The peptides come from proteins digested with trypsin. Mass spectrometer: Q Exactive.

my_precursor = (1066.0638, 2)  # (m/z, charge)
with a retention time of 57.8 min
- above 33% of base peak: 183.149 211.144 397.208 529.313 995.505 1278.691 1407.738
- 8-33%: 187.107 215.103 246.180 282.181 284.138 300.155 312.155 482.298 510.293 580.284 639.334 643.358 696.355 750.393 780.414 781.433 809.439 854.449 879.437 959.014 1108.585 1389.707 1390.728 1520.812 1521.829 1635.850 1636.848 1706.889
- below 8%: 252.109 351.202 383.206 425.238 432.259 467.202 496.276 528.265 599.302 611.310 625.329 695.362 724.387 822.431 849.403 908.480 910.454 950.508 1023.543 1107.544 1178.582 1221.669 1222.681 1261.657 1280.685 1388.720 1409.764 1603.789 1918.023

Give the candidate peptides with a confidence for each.
DVPIADIEGLISQHNPWVK
Match probability: 99%
Next best: none in contention

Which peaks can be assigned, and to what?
[(397.208, "int(PIAD)"), (529.313, "y4+"), (183.149, "int(PI-CO)"), (995.505, "y8+"), (1407.738, "y12+"), (211.144, "int(PI)"), (1278.691, "y11+"), (282.181, "int(PIA)"), (959.014, "y17++"), (312.155, "b3+"), (1108.585, "y9+"), (1706.889, "y15+"), (1636.848, "y14+ iso1"), (643.358, "y5+"), (510.293, "int(PIADI)"), (1635.850, "y14+"), (780.414, "y6+"), (187.107, "a2+"), (639.334, "int(PIADIE)"), (1520.812, "y13+"), (215.103, "b2+"), (284.138, "int(PW)"), (246.180, "y2+"), (1389.707, "y12-H2O+"), (300.155, "int(IAD)"), (1390.728, "y12-NH3+"), (432.259, "y3+"), (496.276, "b5+"), (1222.681, "y10+ iso1"), (1261.657, "y11-NH3+"), (383.206, "int(PWV)"), (910.454, "b9+"), (425.238, "b4+"), (467.202, "int(SQHN)"), (695.362, "y12-H2O++"), (1221.669, "y10+"), (950.508, "y17-NH3++"), (724.387, "b7+"), (252.109, "int(HN)"), (908.480, "y7+"), (611.310, "b6+"), (1023.543, "b10+")]